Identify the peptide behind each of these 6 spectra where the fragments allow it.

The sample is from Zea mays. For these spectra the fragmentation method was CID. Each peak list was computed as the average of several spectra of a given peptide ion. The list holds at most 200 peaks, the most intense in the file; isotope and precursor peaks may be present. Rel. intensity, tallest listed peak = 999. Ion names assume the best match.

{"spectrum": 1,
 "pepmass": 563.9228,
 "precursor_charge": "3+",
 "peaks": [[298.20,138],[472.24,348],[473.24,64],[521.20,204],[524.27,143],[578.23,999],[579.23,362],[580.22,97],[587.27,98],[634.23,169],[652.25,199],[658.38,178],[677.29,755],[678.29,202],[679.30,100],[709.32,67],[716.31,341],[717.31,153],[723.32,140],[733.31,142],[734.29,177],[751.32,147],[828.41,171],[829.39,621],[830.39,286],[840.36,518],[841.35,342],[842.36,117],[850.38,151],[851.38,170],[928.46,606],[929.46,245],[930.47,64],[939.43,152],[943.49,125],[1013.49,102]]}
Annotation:
mz,ion
521.20,y4
578.23,y5
579.23,y5 isotope
580.22,y5 2nd isotope
634.23,b6-H2O
652.25,b6
677.29,y6
678.29,y6 isotope
679.30,y6 2nd isotope
723.32,a7
733.31,b7-H2O
734.29,b7-NH3
751.32,b7
840.36,y7
841.35,y7 isotope
842.36,y7 2nd isotope
850.38,b8
939.43,y8
Suggested sequence: YSNSEAVVYVGC[Carbamidomethyl]GER [fairly confident]

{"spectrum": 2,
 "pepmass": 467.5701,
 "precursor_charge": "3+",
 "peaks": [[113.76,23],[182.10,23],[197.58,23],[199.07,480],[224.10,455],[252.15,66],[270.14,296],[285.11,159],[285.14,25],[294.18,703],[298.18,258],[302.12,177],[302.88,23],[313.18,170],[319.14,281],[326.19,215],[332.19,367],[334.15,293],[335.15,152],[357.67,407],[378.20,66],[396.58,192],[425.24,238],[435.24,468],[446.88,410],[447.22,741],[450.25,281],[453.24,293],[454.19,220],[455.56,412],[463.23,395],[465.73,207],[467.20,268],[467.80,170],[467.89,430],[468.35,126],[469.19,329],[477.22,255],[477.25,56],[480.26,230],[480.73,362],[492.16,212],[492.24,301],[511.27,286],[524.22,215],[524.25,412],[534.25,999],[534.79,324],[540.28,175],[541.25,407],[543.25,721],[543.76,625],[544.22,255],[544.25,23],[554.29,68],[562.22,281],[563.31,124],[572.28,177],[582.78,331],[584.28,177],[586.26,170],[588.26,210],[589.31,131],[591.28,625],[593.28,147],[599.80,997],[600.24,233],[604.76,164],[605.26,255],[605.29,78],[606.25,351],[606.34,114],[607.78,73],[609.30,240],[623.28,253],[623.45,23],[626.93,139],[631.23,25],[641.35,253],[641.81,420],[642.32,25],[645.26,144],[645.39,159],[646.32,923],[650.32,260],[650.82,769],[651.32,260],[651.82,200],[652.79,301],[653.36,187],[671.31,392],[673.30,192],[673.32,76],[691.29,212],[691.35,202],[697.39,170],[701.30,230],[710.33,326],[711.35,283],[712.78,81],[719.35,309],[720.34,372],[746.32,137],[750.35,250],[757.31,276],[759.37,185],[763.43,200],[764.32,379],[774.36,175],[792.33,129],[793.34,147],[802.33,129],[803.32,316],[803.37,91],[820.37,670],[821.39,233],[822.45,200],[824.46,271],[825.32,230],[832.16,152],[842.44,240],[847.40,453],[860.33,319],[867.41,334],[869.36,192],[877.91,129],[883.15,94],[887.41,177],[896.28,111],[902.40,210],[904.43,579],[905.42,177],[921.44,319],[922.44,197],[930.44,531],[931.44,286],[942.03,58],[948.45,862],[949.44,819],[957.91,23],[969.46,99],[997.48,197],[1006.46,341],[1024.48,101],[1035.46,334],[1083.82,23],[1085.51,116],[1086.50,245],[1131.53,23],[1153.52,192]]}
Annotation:
mz,ion
294.18,y2
298.18,b3-H2O
435.24,b4-H2O
453.24,b4
463.23,y3-NH3
465.73,y7-H2O++
469.19,int. THTE
477.22,int. HTHT
480.26,y3
534.25,y8-H2O++
543.25,y8++
543.76,y8++ isotope
554.29,b5
591.28,y4-H2O
599.80,y9++
609.30,y4
641.81,y10-NH3++
642.32,y10-NH3++ isotope
650.32,y10++
673.32,b6-H2O
691.35,b6
710.33,y5
711.35,y5 isotope
774.36,b7-H2O
847.40,y6
921.44,b8
922.44,b8 isotope
930.44,y7-H2O
931.44,y7-H2O isotope
948.45,y7
949.44,y7 isotope
1085.51,y8
Suggested sequence: TTIHTHTEWFK [confident]

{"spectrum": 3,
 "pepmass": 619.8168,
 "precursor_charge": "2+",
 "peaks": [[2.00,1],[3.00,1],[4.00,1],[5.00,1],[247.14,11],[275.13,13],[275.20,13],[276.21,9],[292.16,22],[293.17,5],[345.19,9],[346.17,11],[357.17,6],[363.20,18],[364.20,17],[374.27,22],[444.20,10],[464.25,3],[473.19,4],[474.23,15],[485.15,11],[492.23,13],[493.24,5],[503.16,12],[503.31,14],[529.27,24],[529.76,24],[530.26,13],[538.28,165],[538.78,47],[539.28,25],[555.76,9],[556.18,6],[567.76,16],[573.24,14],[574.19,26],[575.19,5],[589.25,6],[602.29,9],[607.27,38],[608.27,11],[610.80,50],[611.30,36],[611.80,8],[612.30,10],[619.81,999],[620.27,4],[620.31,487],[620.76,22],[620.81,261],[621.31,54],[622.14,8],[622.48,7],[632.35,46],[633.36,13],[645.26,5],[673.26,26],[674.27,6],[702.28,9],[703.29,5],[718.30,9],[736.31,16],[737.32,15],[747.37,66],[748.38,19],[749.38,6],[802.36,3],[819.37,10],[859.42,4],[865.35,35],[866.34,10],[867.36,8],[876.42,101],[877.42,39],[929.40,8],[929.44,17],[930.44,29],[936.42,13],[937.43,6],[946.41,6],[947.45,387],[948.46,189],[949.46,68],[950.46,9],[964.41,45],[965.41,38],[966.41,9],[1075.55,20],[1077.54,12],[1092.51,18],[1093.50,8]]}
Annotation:
mz,ion
275.13,b2-NH3
275.20,y2
292.16,b2
293.17,b2 isotope
345.19,b3-H2O
346.17,b3-NH3
363.20,b3
374.27,y3
444.20,int. KAED
464.25,a4
473.19,int. DEEV
474.23,y8++
492.23,b4
493.24,b4 isotope
503.16,int. EDEE
503.31,y4
529.27,y9-H2O++
529.76,y9-NH3++
530.26,y9-NH3++ isotope
538.28,y9++
538.78,y9++ isotope
539.28,y9++ 2nd isotope
589.25,b5-H2O
607.27,b5
608.27,b5 isotope
610.80,precursor-H2O++
611.30,precursor-H2O++ isotope
611.80,precursor-H2O++ 2nd isotope
612.30,precursor-H2O++ 3rd isotope
619.81,precursor++
620.31,precursor++ isotope
620.81,precursor++ 2nd isotope
621.31,precursor++ 3rd isotope
632.35,y5
633.36,y5 isotope
718.30,b6-H2O
736.31,b6
737.32,b6 isotope
747.37,y6
748.38,y6 isotope
749.38,y6 2nd isotope
865.35,b7
866.34,b7 isotope
867.36,b7 2nd isotope
876.42,y7
877.42,y7 isotope
929.44,y8-H2O
930.44,y8-NH3
936.42,a8
937.43,a8 isotope
946.41,b8-H2O
947.45,y8
948.46,y8 isotope
949.46,y8 2nd isotope
950.46,y8 3rd isotope
964.41,b8
965.41,b8 isotope
966.41,b8 2nd isotope
1075.55,y9
1092.51,b9
1093.50,b9 isotope
Suggested sequence: YKAEDEEVKK [confident]

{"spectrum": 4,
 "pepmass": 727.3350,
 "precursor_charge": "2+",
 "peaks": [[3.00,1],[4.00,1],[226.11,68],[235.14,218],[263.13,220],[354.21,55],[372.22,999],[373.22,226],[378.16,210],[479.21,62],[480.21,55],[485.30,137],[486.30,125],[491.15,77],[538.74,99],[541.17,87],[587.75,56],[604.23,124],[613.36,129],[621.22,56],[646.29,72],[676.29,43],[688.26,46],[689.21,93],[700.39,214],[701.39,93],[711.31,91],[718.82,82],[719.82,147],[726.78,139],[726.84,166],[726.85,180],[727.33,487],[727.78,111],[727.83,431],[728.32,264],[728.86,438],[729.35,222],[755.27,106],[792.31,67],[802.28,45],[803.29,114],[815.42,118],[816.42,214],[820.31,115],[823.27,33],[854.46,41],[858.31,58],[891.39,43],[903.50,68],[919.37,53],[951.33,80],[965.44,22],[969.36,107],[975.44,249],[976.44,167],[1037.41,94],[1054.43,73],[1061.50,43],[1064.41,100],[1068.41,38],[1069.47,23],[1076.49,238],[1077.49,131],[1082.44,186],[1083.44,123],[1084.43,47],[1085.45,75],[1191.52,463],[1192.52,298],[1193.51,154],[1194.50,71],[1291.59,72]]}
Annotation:
mz,ion
226.11,int. PQ
235.14,a2
263.13,b2
354.21,y3-H2O
372.22,y3
373.22,y3 isotope
378.16,b3
479.21,b4
485.30,y4
491.15,int. C[Carbamidomethyl]DSQ
538.74,y9++
587.75,y10-NH3++
613.36,y5
621.22,b5-H2O
700.39,y6
701.39,y6 isotope
718.82,precursor-NH3++
727.33,precursor++
727.83,precursor++ isotope
728.32,precursor++ 2nd isotope
815.42,y7
823.27,b7-H2O
951.33,b8-H2O
969.36,b8
975.44,y8
976.44,y8 isotope
1054.43,a9
1064.41,b9-H2O
1076.49,y9
1077.49,y9 isotope
1082.44,b9
1083.44,b9 isotope
1084.43,b9 2nd isotope
1191.52,y10
1192.52,y10 isotope
1193.51,y10 2nd isotope
1194.50,y10 3rd isotope
Suggested sequence: YVDTC[Carbamidomethyl]DSQIPQK [confident]

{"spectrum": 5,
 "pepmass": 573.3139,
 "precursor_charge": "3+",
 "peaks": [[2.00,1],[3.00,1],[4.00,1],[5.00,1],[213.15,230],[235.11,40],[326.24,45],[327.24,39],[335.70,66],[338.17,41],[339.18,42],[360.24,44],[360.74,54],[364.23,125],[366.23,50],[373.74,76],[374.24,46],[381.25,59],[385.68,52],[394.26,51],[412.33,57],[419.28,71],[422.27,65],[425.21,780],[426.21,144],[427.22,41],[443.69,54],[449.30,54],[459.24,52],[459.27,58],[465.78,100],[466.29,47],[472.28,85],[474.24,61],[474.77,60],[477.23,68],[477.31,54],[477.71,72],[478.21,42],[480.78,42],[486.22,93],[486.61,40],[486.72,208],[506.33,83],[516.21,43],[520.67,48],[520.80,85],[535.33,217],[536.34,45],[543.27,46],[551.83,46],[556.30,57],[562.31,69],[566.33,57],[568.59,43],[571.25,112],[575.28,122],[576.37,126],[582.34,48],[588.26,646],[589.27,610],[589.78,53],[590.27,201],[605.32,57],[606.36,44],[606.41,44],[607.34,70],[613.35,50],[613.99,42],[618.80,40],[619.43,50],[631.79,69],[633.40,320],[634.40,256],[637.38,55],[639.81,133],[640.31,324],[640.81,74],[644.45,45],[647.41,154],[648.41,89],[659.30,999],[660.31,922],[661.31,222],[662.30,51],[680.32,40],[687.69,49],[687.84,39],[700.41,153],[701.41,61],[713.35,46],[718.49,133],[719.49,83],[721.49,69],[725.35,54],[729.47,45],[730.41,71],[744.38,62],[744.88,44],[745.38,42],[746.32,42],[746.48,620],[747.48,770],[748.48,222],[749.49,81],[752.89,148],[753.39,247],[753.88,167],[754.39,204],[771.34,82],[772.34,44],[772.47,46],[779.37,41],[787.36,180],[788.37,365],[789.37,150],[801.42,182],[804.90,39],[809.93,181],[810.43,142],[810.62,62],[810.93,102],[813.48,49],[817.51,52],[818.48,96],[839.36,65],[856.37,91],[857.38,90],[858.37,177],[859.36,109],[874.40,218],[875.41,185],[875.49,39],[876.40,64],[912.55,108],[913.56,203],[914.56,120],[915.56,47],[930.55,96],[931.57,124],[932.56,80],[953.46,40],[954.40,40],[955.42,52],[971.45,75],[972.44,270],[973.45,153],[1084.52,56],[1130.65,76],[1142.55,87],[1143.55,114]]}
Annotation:
mz,ion
213.15,b2
235.11,int. AY
326.24,b3
338.17,y2
364.23,int. LIH
373.74,b7++
374.24,b7++ isotope
385.68,y6-H2O++
422.27,b8++
425.21,y3
426.21,y3 isotope
465.78,b9++
466.29,b9++ isotope
477.31,int. LLIH
477.71,y8-H2O++
478.21,y8-H2O++ isotope
486.72,y8++
543.27,y9++
571.25,y4-NH3
576.37,b5
588.26,y4
631.79,y11-NH3++
633.40,b6
634.40,b6 isotope
640.31,y11++
640.81,y11++ isotope
659.30,y5
687.84,y12-H2O++
718.49,a7
719.49,a7 isotope
744.38,y13-H2O++
744.88,y13-H2O++ isotope
745.38,y13-H2O++ 2nd isotope
746.48,b7
753.39,y13++
753.88,y13++ isotope
754.39,y13++ 2nd isotope
771.34,y6-NH3
772.34,y6-NH3 isotope
788.37,y6
789.37,y6 isotope
801.42,y14-NH3++
809.93,y14++
810.43,y14++ isotope
810.93,y14++ 2nd isotope
858.37,y7-NH3
912.55,b9-H2O
930.55,b9
954.40,y8-H2O
955.42,y8-NH3
972.44,y8
973.45,y8 isotope
1130.65,b11
1142.55,y10
1143.55,y10 isotope
Suggested sequence: VLLIHGLPSQ[Deamidated]AYSYR [confident]

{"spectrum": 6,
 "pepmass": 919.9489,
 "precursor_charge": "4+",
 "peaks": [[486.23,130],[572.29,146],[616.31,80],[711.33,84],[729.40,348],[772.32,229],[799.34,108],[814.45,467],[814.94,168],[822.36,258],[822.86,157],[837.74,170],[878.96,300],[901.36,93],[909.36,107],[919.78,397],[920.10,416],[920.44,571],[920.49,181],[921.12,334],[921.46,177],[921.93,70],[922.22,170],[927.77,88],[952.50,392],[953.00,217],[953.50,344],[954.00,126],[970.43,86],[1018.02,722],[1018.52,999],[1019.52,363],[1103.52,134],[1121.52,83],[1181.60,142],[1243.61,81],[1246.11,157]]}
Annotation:
mz,ion
486.23,b4
572.29,y6
616.31,y12++
729.40,y14++
814.45,y16++
814.94,y16++ isotope
878.96,y17++
920.49,y18-CH4SO++
952.50,y18++
953.00,y18++ isotope
953.50,y18++ 2nd isotope
954.00,y18++ 3rd isotope
1018.02,y19++
1018.52,y19++ isotope
1103.52,y11
1181.60,y22++
1246.11,y23++
Suggested sequence: VWAETFYAM[Oxidation]AENNVMFEGILLKPSM[Oxidation]VTPGAEAK [leaning]; or VW[Oxidation]AETFYAMAENNVMFEGILLKPSM[Oxidation]VTPGAEAK [doubtful]
The fragments leave the site open.